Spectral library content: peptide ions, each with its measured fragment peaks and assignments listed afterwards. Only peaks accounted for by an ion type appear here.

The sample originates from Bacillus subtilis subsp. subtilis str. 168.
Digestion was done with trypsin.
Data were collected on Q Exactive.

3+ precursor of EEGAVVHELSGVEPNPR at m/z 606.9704
102.0552 Th, 16 a1
110.0714 Th, 17 imm(H)
129.0662 Th, 7 internal-GA
175.1196 Th, 4 y1
228.1341 Th, 11 internal-GAV
231.0973 Th, 21 a2
237.1354 Th, 8 internal-VH
241.0821 Th, 25 b2-H2O
242.1364 Th, 5 y4++
255.1453 Th, 12 y2-NH3
259.0916 Th, 6 b2
267.1090 Th, 13 internal-HE
272.1723 Th, 19 y2
298.1040 Th, 14 b3-H2O
323.1342 Th, 4 internal-EPN-H2O
336.2030 Th, 4 internal-VVH
341.1454 Th, 11 internal-EPN
366.1772 Th, 7 internal-VHE
369.1413 Th, 15 b4-H2O
386.2137 Th, 4 y3
465.2446 Th, 7 internal-VVHE
468.2078 Th, 8 b5-H2O
483.2678 Th, 100 y4
612.3091 Th, 23 y5
617.8154 Th, 4 y11++
704.3369 Th, 4 b7-H2O
711.3775 Th, 4 y6
768.4096 Th, 13 y7
833.3785 Th, 13 b8-H2O
855.4338 Th, 22 y8
946.4556 Th, 5 b9-H2O
968.5106 Th, 16 y9
1090.5065 Th, 9 b11-H2O
1097.5552 Th, 15 y10
1234.6143 Th, 4 y11
Confidence: confident, 99%

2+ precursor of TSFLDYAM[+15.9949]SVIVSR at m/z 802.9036
120.0810 Th, 100 imm(F)
136.0757 Th, 8 imm(Y)
161.0919 Th, 8 a2
171.0751 Th, 2 b2-H2O
175.1188 Th, 10 y1
189.0864 Th, 7 b2
213.1606 Th, 3 internal-VI
233.1650 Th, 11 internal-FL-CO
235.1075 Th, 6 internal-SF
261.1587 Th, 9 internal-FL
262.1508 Th, 23 y2
318.1447 Th, 57 b3-H2O
336.1558 Th, 13 b3
350.1353 Th, 3 internal-DYA
361.2181 Th, 15 y3
376.1861 Th, 12 internal-FLD
474.3035 Th, 13 y4
573.3688 Th, 3 y5
660.3983 Th, 12 y6
743.4373 Th, 9 y7-CH4SO
807.4355 Th, 13 y7
814.4784 Th, 17 y8-CH4SO
878.4774 Th, 20 y8
977.5403 Th, 16 y9-CH4SO
1041.5439 Th, 17 y9
1092.5619 Th, 28 y10-CH4SO
1156.5673 Th, 31 y10
1205.6473 Th, 6 y11-CH4SO
1269.6362 Th, 12 y11
Confidence: confident, 99%

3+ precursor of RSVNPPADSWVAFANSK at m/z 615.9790
120.0814 Th, 38 imm(F)
129.1026 Th, 89 y1-H2O
130.0866 Th, 14 y1-NH3
141.1025 Th, 10 internal-PA-CO
143.1183 Th, 33 internal-VA-CO
147.1132 Th, 29 y1
159.0919 Th, 100 imm(W)
169.0979 Th, 12 internal-PA
171.1132 Th, 29 internal-VA
186.0884 Th, 5 internal-AN
219.1134 Th, 9 internal-AF
234.1454 Th, 9 y2
274.1208 Th, 8 internal-SW
277.6563 Th, 12 b5++
331.1620 Th, 5 y3-NH3
343.2078 Th, 5 b3
348.1895 Th, 16 y3
381.1785 Th, 7 internal-PPAD
402.2023 Th, 5 y4-NH3
419.2251 Th, 24 y4
457.2535 Th, 69 b4
566.2952 Th, 25 y5
637.3320 Th, 65 y6
722.3955 Th, 5 b7
736.4036 Th, 34 y7
837.4236 Th, 42 b8
906.4441 Th, 14 b9-H2O
924.4510 Th, 44 b9
Confidence: confident, 99%

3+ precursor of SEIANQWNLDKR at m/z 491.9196
101.0714 Th, 13 imm(Q)
102.0552 Th, 10 imm(E)
159.0916 Th, 23 imm(W)
175.1203 Th, 41 y1
189.0874 Th, 100 a2
217.0819 Th, 70 b2
303.2144 Th, 63 y2
572.7939 Th, 26 y9++
629.3383 Th, 12 y10++
645.3724 Th, 17 y5
831.4473 Th, 22 y6
941.4859 Th, 22 y7-H2O
1073.5471 Th, 29 y8
Confidence: confident, 99%

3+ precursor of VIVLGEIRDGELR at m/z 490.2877
158.0933 Th, 6 y1-NH3
175.1190 Th, 24 y1
185.1651 Th, 100 a2
213.1598 Th, 35 b2
288.2037 Th, 29 y2
429.7426 Th, 6 y7++
522.7756 Th, 14 y9++
579.3174 Th, 9 y10++
969.5089 Th, 7 y8-H2O
1256.6978 Th, 68 y11
Confidence: confident, 99%